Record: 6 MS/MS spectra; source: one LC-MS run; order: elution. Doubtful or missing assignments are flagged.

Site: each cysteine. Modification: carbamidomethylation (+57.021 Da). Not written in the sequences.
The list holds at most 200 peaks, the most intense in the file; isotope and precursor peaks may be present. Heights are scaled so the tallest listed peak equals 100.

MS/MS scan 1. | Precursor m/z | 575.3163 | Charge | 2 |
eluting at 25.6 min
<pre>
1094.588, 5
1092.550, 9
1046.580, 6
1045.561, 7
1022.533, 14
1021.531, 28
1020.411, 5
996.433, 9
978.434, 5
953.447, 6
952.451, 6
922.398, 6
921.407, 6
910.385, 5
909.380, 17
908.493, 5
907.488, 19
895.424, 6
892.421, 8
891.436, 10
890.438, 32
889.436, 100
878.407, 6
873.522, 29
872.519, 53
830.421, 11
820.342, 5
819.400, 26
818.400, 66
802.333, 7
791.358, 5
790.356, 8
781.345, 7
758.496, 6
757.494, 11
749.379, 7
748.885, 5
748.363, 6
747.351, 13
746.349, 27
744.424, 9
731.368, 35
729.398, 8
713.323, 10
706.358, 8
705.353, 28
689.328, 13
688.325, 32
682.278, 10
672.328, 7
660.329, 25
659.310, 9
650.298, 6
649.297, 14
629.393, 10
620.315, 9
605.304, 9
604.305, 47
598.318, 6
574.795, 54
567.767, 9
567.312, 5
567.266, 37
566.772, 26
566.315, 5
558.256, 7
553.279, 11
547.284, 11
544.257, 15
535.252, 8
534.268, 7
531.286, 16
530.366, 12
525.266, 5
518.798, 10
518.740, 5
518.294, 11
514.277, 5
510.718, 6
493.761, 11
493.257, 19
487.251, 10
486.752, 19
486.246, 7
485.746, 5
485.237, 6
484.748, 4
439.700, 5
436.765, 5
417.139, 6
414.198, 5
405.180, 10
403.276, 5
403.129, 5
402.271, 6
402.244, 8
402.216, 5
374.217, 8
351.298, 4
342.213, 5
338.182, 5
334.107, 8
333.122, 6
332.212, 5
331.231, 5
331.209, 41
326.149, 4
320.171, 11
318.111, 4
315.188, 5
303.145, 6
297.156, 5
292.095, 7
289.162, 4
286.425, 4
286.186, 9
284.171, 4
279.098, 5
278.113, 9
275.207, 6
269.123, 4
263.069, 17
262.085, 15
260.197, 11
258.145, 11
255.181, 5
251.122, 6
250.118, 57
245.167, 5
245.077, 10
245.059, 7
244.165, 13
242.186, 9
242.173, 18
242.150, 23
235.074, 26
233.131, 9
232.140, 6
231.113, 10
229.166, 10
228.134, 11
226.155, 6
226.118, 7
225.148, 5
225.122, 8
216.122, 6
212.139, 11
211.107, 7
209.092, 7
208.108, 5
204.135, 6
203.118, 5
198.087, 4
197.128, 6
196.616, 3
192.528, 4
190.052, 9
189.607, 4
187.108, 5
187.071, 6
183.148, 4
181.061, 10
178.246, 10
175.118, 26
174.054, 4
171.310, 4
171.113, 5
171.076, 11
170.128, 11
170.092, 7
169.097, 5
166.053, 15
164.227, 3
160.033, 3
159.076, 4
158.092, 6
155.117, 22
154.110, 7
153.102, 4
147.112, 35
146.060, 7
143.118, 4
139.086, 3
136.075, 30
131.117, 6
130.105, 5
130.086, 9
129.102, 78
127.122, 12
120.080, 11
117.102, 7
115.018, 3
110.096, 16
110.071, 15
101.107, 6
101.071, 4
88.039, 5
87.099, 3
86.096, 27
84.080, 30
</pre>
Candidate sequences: {"KNYDGAVAALK": "good"}
Modified residues: none | Residues the ladder does not order: G5-A6
Ions assigned: y1 147.112, y2 260.197, y3 331.231, y4 402.271, y7 629.393, y8 744.424, y9 907.488, y10 1021.531, b6 649.297, b7 748.363, y1-H2O 129.102, y1-NH3 130.086, y2-H2O 242.186, b2-NH3 226.118, b10-H2O^2 493.257, a1 101.107, p-H2O^2 566.315, imm. K-NH3 84.080, imm. L/I 86.096, imm. D 88.039, imm. Y 136.075, imm. L/I M+1 87.099, y1-H2O M+1 130.105, b10-H2O^2 M+1 493.761, b6 M+1 650.298, y9 M+1 908.493, y10 M+1 1022.533
Probably mixed in: NM[Oxidation]ASAEENLR [z=2] - y1 175.118, b2 262.085, b3 333.122, y3 402.244, y4 531.286, y5 660.329, y6 731.368, y7 818.400, y8 889.436

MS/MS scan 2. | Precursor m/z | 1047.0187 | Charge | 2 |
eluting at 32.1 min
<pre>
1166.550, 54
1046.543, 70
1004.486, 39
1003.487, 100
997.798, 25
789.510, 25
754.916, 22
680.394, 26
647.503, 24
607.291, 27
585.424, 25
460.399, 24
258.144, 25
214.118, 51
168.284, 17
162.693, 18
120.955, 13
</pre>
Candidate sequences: {"VNLTGAENKYPGEISGGMQK": "tentative"}
Ions assigned: y6 607.291, y10 1003.487, y11 1166.550, b2 214.118, y2-NH3 258.144, y10 M+1 1004.486

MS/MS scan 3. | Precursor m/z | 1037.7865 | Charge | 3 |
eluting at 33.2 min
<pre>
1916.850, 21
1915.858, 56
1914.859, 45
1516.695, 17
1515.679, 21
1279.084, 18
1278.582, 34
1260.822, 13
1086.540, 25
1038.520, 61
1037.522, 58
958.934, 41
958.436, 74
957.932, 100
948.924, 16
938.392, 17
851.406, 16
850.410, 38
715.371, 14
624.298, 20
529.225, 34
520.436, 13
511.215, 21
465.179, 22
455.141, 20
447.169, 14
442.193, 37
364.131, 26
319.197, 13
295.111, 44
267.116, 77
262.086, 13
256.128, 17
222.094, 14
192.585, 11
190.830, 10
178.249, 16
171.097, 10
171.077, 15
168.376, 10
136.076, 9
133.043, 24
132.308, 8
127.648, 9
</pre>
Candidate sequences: {"MYCTPASADSIPSSQGQEDHVSMGANAATK": "good"}
Modified residues: only the fixed ones | Residues the ladder does not order: M1-Y2, P5-I11, P12-Q15, G16-D19, H20-V21, S22-A27, A28-K30
Ions assigned: y3 319.197, y9 850.410, y11 1086.540, y15 1515.679, y19 1914.859, y19^2 957.932, y26^2 1278.582, b2 295.111, b3 455.141, y19-H2O^2 948.924, a2 267.116, internal PAS 256.128, internal CT 262.086, internal PASAD 442.193, internal PASADS 529.225, imm. C(cam) 133.043, imm. Y 136.076, y9 M+1 851.406, y19^2 M+1 958.436, y19^2 M+2 958.934, y26^2 M+1 1279.084, y15 M+1 1516.695, y19 M+1 1915.858, y19 M+2 1916.850

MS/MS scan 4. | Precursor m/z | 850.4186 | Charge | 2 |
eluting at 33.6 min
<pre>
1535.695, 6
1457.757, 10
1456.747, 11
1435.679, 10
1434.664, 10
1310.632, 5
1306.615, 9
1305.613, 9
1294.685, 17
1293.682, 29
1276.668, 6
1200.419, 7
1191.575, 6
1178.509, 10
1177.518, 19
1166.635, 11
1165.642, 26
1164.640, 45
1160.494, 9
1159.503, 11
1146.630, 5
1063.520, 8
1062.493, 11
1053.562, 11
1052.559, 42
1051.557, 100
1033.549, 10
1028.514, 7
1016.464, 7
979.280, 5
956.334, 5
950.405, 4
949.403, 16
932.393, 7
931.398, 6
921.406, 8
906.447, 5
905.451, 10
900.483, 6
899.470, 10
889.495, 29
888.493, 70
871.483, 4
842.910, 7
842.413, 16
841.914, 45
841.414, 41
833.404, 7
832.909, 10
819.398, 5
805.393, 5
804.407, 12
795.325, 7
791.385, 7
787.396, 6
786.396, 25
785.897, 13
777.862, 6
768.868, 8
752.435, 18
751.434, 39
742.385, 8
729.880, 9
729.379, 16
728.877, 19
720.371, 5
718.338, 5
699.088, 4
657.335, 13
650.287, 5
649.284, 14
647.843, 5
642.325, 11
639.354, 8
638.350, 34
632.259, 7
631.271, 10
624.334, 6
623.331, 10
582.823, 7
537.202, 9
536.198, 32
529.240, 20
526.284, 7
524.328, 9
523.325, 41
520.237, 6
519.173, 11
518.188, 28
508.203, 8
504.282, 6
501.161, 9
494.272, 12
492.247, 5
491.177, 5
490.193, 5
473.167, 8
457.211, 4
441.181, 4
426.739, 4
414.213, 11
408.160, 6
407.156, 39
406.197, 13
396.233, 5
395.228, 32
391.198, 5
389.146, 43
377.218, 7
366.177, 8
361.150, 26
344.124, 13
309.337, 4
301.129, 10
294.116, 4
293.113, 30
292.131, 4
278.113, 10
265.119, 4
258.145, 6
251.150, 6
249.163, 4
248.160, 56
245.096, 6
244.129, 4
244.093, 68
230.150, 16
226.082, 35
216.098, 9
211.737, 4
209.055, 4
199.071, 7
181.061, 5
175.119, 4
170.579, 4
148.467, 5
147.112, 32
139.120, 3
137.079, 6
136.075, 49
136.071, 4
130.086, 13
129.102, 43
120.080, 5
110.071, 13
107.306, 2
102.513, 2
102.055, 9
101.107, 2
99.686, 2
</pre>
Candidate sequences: {"ENYEIYHLDKFTK": "firm"}
Modified residues: none | Residues the ladder does not order: none
Ions assigned: y1 147.112, y2 248.160, y3 395.228, y4 523.325, y5 638.350, y6 751.434, y7 888.493, y8 1051.557, y8^2 526.284, y9 1164.640, y9^2 582.823, y10 1293.682, y11 1456.747, y11^2 728.877, y12^2 785.897, b2 244.093, b3 407.156, b4 536.198, b5 649.284, b7 949.403, b8 1062.493, b9 1177.518, b10 1305.613, y1-H2O 129.102, y1-NH3 130.086, y2-H2O 230.150, y3-H2O 377.218, y8-H2O 1033.549, y9-H2O 1146.630, b2-H2O 226.082, b3-H2O 389.146, b4-H2O 518.188, b4-NH3 519.173, b5-H2O 631.271, b5-NH3 632.259, b6-NH3 795.325, b7-H2O 931.398, b9-H2O 1159.503, b11-H2O 1434.664, a1 102.055, a2 216.098, a4 508.203, a7 921.406, p-H2O^2 841.414, internal DK 244.129, internal HL 251.150, internal YE-CO 265.119, internal NY 278.113, internal YE 293.113, internal YH 301.129, internal HLD 366.177, internal DKF 391.198, internal YEI 406.197, internal IYH 414.213, internal DKFT 492.247, internal HLDK 494.272, internal LDKF 504.282, internal NYEI 520.237, internal YHLD 529.240, imm. K 101.107, imm. H 110.071, imm. F 120.080, imm. Y 136.075, imm. Y M+1 137.079, b2 M+1 245.096, y2 M+1 249.163, internal YE M+1 294.116, y3 M+1 396.233, b3 M+1 408.160, y4 M+1 524.328, b4 M+1 537.202, y5 M+1 639.354, b5 M+1 650.287, y11^2 M+1 729.379, y11^2 M+2 729.880, y6 M+1 752.435, y12^2 M+1 786.396, p-H2O^2 M+1 841.914, p-H2O^2 M+2 842.413, p-H2O^2 M+3 842.910, y7 M+1 889.495, b7-H2O M+1 932.393, b7 M+1 950.405, y8 M+1 1052.559, y8 M+2 1053.562, y9 M+1 1165.642, y10 M+1 1294.685, b10 M+1 1306.615, b11-H2O M+1 1435.679, y11 M+1 1457.757

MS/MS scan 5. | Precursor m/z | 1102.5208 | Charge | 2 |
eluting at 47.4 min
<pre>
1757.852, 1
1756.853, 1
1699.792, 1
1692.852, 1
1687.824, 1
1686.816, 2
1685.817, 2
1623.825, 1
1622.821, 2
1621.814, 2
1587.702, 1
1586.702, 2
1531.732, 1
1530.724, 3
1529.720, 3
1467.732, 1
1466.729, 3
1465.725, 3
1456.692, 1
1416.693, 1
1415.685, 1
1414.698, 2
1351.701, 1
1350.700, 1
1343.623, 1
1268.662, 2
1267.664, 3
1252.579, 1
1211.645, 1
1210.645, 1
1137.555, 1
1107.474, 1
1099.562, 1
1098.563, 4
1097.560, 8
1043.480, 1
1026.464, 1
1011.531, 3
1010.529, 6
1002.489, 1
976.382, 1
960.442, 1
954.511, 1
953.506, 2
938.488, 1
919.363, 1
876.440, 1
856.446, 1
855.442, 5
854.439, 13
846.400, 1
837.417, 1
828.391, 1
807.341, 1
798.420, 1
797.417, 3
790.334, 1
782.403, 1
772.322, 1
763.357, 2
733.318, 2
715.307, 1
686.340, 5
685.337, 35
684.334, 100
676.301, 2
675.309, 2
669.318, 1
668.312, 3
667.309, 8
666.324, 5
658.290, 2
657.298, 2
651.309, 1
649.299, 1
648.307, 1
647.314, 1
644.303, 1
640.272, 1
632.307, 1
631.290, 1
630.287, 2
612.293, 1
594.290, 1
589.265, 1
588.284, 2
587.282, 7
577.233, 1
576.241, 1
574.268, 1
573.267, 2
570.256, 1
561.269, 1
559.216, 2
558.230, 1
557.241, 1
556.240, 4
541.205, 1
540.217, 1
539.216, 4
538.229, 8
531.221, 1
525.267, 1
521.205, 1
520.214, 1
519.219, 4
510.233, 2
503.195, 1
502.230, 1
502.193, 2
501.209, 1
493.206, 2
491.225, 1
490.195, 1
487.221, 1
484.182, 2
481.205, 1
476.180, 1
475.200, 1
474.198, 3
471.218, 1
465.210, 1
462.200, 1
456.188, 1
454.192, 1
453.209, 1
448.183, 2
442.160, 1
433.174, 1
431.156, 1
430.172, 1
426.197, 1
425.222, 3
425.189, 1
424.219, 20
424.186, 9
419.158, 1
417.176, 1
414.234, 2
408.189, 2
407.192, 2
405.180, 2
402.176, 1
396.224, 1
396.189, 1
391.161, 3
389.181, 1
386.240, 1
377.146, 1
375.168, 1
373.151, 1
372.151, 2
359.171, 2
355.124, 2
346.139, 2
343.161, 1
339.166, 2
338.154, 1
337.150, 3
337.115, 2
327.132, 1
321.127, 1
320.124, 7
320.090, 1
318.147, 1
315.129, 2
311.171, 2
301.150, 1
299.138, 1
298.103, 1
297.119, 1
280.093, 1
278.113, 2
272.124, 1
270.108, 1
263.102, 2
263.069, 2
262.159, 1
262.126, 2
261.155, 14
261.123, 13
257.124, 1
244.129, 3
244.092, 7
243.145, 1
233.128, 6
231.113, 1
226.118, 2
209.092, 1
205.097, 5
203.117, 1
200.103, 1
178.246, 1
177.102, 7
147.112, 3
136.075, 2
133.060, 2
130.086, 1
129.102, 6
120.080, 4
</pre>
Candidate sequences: {"GFDQAGVDM[Oxidation]GLSGVGIPYYNK": "firm"}
Modified residues: oxidation on M9 | Residues the ladder does not order: G1-F2
Ions assigned: y1 147.112, y2 261.155, y3 424.219, y4 587.282, y5 684.334, y6 797.417, y7 854.439, y8 953.506, y9 1010.529, y10 1097.560, y11 1210.645, y12 1267.664, y13 1414.698, y14 1529.720, y16 1685.817, y17 1756.853, b2 205.097, b3 320.124, b4 448.183, b5 519.219, b6 576.241, b7 675.309, b8 790.334, b11 1107.474, y1-H2O 129.102, y1-NH3 130.086, y2-H2O 243.145, y2-NH3 244.129, y3-NH3 407.192, y4-NH3 570.256, y5-NH3 667.309, y7-NH3 837.417, y13-CH4SO 1350.700, y14-CH4SO 1465.725, y16-CH4SO 1621.814, y17-CH4SO 1692.852, b4-H2O 430.172, b4-NH3 431.156, b5-H2O 501.209, b5-NH3 502.193, b6-H2O 558.230, b6-NH3 559.216, b7-H2O 657.298, b8-H2O 772.322, b9-H2O 919.363, b10-H2O 976.382, b11-CH4SO 1043.480, b15-CH4SO 1343.623, a2 177.102, a5 491.225, a7 647.314, internal QA 200.103, internal PY-CO 233.128, internal DQ 244.092, internal QAG 257.124, internal PY 261.123, internal DM[Oxidation] 263.069, internal FD 263.102, internal GVD 272.124, internal YN 278.113, internal YY-CO 299.138, internal SGVG 301.150, internal DQA 315.129, internal M[Oxidation]GL 318.147, internal DM[Oxidation]G 320.090, internal YY 327.132, internal AGVD 343.161, internal DQAG 372.151, internal FDQ 391.161, internal M[Oxidation]GLS 405.180, internal GVDM[Oxidation] 419.158, internal PYY 424.186, internal DM[Oxidation]GL 433.174, internal FDQA 462.200, internal PYYN 538.229, imm. F 120.080, imm. Y 136.075, internal PY M+1 262.126, y2 M+1 262.159, b3 M+1 321.127, internal DQAG M+1 373.151, internal PYY M+1 425.189, y3 M+1 425.222, b5-NH3 M+1 503.195, y4 M+1 588.284, y5-NH3 M+1 668.312, y5-NH3 M+2 669.318, y5 M+1 685.337, y5 M+2 686.340, y6 M+1 798.420, y7 M+1 855.442, y7 M+2 856.446, y8 M+1 954.511, y9 M+1 1011.531, y10 M+1 1098.563, y10 M+2 1099.562, y11 M+1 1211.645, y12 M+1 1268.662, y13-CH4SO M+1 1351.701, y14-CH4SO M+1 1466.729, y14-CH4SO M+2 1467.732, y14 M+1 1530.724, y14 M+2 1531.732, y16-CH4SO M+1 1622.821, y16-CH4SO M+2 1623.825, y16 M+1 1686.816, y16 M+2 1687.824, y17 M+1 1757.852

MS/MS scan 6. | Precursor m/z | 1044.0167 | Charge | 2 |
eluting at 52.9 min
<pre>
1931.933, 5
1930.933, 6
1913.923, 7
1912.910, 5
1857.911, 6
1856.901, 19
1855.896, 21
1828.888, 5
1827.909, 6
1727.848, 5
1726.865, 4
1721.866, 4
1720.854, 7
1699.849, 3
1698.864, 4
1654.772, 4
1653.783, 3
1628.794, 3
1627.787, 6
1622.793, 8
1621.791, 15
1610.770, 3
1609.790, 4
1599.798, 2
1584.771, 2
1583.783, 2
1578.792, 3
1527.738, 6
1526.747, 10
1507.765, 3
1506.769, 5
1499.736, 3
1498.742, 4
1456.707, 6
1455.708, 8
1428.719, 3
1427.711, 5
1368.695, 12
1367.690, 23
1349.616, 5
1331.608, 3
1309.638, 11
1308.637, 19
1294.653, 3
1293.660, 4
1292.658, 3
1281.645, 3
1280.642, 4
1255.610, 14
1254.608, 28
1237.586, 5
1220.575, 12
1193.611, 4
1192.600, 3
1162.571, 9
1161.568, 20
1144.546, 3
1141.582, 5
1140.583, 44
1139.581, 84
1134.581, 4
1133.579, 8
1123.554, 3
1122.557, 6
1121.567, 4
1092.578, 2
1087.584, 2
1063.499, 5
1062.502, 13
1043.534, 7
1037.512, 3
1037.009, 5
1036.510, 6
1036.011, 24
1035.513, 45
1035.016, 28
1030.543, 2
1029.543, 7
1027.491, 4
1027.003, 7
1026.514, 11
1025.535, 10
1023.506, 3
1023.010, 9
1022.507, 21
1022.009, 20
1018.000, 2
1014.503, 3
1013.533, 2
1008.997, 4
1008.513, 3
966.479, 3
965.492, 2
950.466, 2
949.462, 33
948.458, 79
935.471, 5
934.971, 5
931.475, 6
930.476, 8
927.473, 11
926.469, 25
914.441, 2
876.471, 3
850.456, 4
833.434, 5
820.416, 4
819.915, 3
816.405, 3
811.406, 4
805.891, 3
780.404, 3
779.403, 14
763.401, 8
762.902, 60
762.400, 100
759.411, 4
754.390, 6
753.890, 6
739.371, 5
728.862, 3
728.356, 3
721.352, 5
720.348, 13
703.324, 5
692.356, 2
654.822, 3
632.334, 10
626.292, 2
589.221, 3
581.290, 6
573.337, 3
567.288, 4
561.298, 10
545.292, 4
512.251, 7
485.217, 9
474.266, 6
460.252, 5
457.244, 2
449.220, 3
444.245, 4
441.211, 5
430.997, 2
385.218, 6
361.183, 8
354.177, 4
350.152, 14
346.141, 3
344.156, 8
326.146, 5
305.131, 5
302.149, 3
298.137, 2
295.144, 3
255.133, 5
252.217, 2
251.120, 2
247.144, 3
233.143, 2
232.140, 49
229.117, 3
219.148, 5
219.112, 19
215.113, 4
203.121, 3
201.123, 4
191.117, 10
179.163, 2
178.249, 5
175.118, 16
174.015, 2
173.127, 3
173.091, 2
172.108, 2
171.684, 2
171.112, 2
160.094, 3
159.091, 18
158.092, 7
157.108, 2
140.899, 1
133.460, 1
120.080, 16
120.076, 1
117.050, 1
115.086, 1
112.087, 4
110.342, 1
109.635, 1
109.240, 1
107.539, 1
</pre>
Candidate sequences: {"AFMVDRIDNVFFATVEGR": "firm"}
Modified residues: none | Residues the ladder does not order: A1-F2
Ions assigned: y1 175.118, y2 232.140, y3 361.183, y4 460.252, y5 561.298, y6 632.334, y7 779.403, y8 926.469, y9 1025.535, y10 1139.581, y11 1254.608, y12 1367.690, y13^2 762.400, y14^2 819.915, y16^2 934.971, b2 219.112, b3 350.152, b4 449.220, b6 720.348, b7 833.434, b8 948.458, b9 1062.502, b10 1161.568, b10^2 581.290, b11 1308.637, b11^2 654.822, b12 1455.708, b12^2 728.356, b13 1526.747, b14 1627.787, b15 1726.865, b16 1855.896, b17 1912.910, y1-H2O 157.108, y1-NH3 158.092, y2-NH3 215.113, y3-NH3 344.156, y10-H2O 1121.567, y10-NH3 1122.557, y11-NH3 1237.586, y13-NH3 1506.769, y13-NH3^2 753.890, y14-NH3 1621.791, y14-NH3^2 811.406, y15-NH3 1720.854, b6-NH3 703.324, b7-NH3 816.405, b10-NH3 1144.546, b14-H2O 1609.790, b14-NH3 1610.770, b14-NH3^2 805.891, a2 191.117, a6 692.356, a10 1133.579, a11 1280.642, a12 1427.711, a13 1498.742, a14 1599.798, a15 1698.864, a16 1827.909, p-H2O^2 1035.016, p-NH3^2 1035.513, internal AT 173.091, internal TV-CO 173.127, internal TV 201.123, internal VF-CO 219.148, internal ID 229.117, internal VF 247.144, internal FF 295.144, internal MVD 346.141, internal DRI 385.218, imm. R-NH3 112.087, imm. F 120.080, y2 M+1 233.143, b6 M+1 721.352, b12^2 M+1 728.862, y13-NH3^2 M+1 754.390, y13^2 M+1 762.902, y13^2 M+2 763.401, y7 M+1 780.404, y14^2 M+1 820.416, y8 M+1 927.473, y16^2 M+1 935.471, b8 M+1 949.462, b8 M+2 950.466, p-NH3^2 M+1 1036.011, p-NH3^2 M+2 1036.510, p-NH3^2 M+3 1037.009, b9 M+1 1063.499, y10-NH3 M+1 1123.554, a10 M+1 1134.581, y10 M+1 1140.583, y10 M+2 1141.582, b10 M+1 1162.571, y11 M+1 1255.610, a11 M+1 1281.645, b11 M+1 1309.638, y12 M+1 1368.695, a12 M+1 1428.719, b12 M+1 1456.707, a13 M+1 1499.736, y13-NH3 M+1 1507.765, b13 M+1 1527.738, y14-NH3 M+1 1622.793, b14 M+1 1628.794, y15-NH3 M+1 1721.866, b16 M+1 1856.901, b16 M+2 1857.911, b17 M+1 1913.923

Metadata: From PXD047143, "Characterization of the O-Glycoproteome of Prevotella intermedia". Sampled organism(s): Prevotella intermedia ATCC 25611 = DSM 20706. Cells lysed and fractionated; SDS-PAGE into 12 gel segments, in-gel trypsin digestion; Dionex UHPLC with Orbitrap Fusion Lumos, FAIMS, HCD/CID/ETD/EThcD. Recorded for this sample: strain: ATCC 25611. Proteins were subjected to digestion with trypsin. Instrument: Orbitrap Fusion Lumos.